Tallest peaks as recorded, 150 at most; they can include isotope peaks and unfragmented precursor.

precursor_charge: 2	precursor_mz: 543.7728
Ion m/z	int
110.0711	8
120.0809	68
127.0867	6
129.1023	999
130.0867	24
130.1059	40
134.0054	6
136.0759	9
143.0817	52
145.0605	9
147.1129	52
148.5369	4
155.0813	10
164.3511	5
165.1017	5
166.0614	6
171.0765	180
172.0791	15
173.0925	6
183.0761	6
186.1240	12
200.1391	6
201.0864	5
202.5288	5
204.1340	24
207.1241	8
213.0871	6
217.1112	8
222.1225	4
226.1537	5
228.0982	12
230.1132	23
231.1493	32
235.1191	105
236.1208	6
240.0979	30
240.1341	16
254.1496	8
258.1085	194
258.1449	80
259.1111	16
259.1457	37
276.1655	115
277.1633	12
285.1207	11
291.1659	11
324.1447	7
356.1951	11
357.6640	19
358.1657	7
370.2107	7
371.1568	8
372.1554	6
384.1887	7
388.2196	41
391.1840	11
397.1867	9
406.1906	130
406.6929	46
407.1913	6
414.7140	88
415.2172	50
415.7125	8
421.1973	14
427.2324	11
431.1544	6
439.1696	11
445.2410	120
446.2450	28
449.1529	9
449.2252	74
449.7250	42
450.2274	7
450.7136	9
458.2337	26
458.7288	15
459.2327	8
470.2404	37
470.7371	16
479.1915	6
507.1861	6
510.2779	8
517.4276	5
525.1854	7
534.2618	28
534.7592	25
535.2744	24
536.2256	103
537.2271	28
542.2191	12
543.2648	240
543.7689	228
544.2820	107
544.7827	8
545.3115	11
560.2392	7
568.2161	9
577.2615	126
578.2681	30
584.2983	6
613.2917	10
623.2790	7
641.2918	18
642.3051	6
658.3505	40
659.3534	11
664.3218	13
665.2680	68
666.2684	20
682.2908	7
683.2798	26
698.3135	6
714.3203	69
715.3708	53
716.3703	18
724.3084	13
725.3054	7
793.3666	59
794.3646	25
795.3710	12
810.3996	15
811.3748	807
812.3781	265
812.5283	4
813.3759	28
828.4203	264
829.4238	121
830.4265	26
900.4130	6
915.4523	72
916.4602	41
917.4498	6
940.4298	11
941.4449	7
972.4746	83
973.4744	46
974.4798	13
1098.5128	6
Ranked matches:
1. FKPHWDEK | near certain, 99%
Calculated monoisotopic mass: 1085.5294 Da; Explained intensity: 55%; Bond coverage: 7 of 7; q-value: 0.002; Protein's organism: Mus musculus; Precursor neutral mass: 1085.531 Da; Order not shown by the fragments: none
Marked peaks: y1 = 147.1129, y3 = 391.1840, y4 = 577.2615, y5 = 714.3203, y5++ = 357.6640, y7++ = 470.2404, b2 = 276.1655, b4 = 510.2779, b6 = 811.3748, b6++ = 406.1906, b7 = 940.4298, y1-H2O = 129.1023, y1-NH3 = 130.0867, y2-H2O = 258.1449, y4-NH3 = 560.2392, b3-NH3 = 356.1951, b6-H2O = 793.3666, b6-H2O++ = 397.1867, prec++ = 543.7689, internal PHW = 421.1973, internal WDE = 431.1544, internal HWD = 439.1696, internal PHWD = 536.2256, internal HWDE = 568.2161, internal PHWDE = 665.2680, immonium H = 110.0711, immonium F = 120.0809, y1-H2O 13C = 130.1059, y5++ 13C = 358.1657, b6++ 13C = 406.6929, b6++ 13C2 = 407.1913, internal PHWD 13C = 537.2271, y4 13C = 578.2681, internal PHWDE 13C = 666.2684, b6-H2O 13C = 794.3646, b6-H2O 13C2 = 795.3710, b6 13C = 812.3781, b6 13C2 = 813.3759

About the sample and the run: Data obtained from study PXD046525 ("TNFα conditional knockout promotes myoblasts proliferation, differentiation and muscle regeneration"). The sample under study is from Mus musculus. The sample: material: primary myoblasts; genotype: floxed control (Tnf flox); time: 2 days differentiation; extract: nuclear protein fraction. Protein digestion was performed with trypsin. Acquired on Orbitrap Exploris 480 with HCD.